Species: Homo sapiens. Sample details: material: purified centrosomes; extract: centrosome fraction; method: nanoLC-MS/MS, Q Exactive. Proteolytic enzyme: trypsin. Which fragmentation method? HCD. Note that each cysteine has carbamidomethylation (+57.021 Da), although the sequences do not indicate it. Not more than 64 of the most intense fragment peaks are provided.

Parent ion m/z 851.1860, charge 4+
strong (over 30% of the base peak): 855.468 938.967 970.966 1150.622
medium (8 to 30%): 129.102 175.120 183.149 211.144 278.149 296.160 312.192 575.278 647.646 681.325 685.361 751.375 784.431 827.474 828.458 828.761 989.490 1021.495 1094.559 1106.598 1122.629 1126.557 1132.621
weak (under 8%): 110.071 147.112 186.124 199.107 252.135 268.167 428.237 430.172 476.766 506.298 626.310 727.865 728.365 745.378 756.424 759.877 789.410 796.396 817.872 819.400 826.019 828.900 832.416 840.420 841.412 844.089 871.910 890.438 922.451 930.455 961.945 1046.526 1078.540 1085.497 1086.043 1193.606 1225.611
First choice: LRGTQEVAPPTPLTPTSHTANTSPRPVSGM[+15.9949]ER - 90%
PTMs: oxidation on M30 | Monoisotopic mass: 3400.7158 Da | Mass error: -0.3 ppm | Organism: Homo sapiens
Identified fragments: 110.071: Imm-H; 175.120: y1; 183.149: int(PL-CO); 199.107: int(PT); 211.144: int(PL); 268.167: int(VAP); 278.149: int(PPT-H2O); 296.160: int(PPT); 312.192: int(TPL); 428.237: b8 2+; 476.766: b9 2+; 506.298: int(PPTPL); 647.646: y18 3+; 681.325: y19 3+; 685.361: b6; 751.375: y21 3+; 759.877: y14 2+; 784.431: b7; 819.400: y15-H2O 2+; 827.474: a8; 855.468: b8; 871.910: y16 2+; 890.438: y17-CH4SO 2+; 922.451: y17 2+; 930.455: y8-NH3; 938.967: y18-CH4SO 2+; 970.966: y18 2+; 989.490: y19-CH4SO 2+; 1021.495: y19 2+; 1094.559: y21-CH4SO 2+; 1122.629: a11; 1126.557: y21 2+; 1132.621: b11-H2O; 1150.622: b11; 1193.606: y23-CH4SO 2+; 1225.611: y23 2+